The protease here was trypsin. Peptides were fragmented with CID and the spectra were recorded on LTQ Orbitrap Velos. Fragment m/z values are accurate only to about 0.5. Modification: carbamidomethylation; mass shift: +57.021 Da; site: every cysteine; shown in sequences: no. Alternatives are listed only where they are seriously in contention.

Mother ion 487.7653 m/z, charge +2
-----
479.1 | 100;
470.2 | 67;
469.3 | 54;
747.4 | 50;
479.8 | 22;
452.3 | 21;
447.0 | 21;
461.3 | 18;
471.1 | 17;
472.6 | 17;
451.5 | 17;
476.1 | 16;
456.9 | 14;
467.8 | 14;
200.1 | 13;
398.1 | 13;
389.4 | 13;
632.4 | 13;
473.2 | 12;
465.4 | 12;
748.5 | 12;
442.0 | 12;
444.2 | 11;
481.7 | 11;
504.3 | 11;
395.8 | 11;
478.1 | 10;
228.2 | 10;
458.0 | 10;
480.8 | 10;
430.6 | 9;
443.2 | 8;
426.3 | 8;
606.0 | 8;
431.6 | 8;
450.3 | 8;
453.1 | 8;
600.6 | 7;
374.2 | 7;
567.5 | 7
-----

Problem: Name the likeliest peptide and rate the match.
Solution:
- NIDKDLTR - almost certain, 99%

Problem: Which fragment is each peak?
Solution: a2 200.1 | b2 228.2 | y6^2+ 374.2 | y3 389.4 | precursor-H2O^2+ 479.1 | y4 504.3 | y5 632.4 | y6 747.4 | y6 iso1 748.5

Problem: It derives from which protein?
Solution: Putative phosphotransferase enzyme IIB component BB_0367 (BB_0367, O51340), residues 28 to 35.

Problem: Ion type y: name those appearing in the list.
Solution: y3, y4, y5 and y6.

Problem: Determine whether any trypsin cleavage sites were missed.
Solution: 1 skipped, after K4.